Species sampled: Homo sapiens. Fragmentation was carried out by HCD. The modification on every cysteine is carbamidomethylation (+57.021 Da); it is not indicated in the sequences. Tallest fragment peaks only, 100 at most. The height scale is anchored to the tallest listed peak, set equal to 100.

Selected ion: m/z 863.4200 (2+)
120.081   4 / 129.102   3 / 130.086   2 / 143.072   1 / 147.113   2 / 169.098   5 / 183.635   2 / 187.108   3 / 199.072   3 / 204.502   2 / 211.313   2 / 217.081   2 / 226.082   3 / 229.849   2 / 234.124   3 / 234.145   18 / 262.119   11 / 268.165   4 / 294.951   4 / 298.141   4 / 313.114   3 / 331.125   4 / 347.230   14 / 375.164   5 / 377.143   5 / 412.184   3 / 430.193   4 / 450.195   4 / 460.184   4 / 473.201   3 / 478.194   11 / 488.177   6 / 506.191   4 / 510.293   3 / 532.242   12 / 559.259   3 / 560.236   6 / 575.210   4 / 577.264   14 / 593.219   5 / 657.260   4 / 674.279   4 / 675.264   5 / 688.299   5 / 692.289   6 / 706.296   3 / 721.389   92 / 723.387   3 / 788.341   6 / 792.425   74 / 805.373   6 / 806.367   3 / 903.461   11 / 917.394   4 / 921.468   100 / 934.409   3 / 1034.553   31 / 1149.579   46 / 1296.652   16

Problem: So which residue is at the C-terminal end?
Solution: Lysine, i.e. K.

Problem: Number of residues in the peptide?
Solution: 15 residues.

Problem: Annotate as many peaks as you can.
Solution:
m/z 147.11: y1
m/z 234.15: y2
m/z 347.23: y3
m/z 510.29: y4
m/z 721.39: y6
m/z 792.43: y7
m/z 921.47: y8
m/z 1034.55: y9
m/z 1149.58: y10
m/z 1296.65: y11
m/z 187.11: b2
m/z 430.19: b4
m/z 577.26: b5
m/z 692.29: b6
m/z 805.37: b7
m/z 934.41: b8
m/z 129.10: y1-H2O
m/z 130.09: y1-NH3
m/z 903.46: y8-H2O
m/z 169.10: b2-H2O
m/z 298.14: b3-H2O
m/z 412.18: b4-H2O
m/z 560.24: b5-NH3
m/z 674.28: b6-H2O
m/z 675.26: b6-NH3
m/z 788.34: b7-NH3
m/z 917.39: b8-NH3
m/z 199.07: internal-SE-H2O
m/z 217.08: internal-SE
m/z 234.12: internal-NF-CO
m/z 262.12: internal-NF
m/z 313.11: internal-SEN-H2O
m/z 331.13: internal-SEN
m/z 375.16: internal-PNY
m/z 377.14: internal-NFD
m/z 478.19: internal-SENF
m/z 506.19: internal-ENFD
m/z 120.08: Imm-F

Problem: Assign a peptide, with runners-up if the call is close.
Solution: VSENFDIEAPNYLSK - firm, 99%

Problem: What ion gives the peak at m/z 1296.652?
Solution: It is y11 at m/z 1296.652: the last 11 residues (FDIEAPNYLSK), charge 1+.

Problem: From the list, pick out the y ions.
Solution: y1, y2, y3, y4, y6, y7, y8, y9, y10 and y11.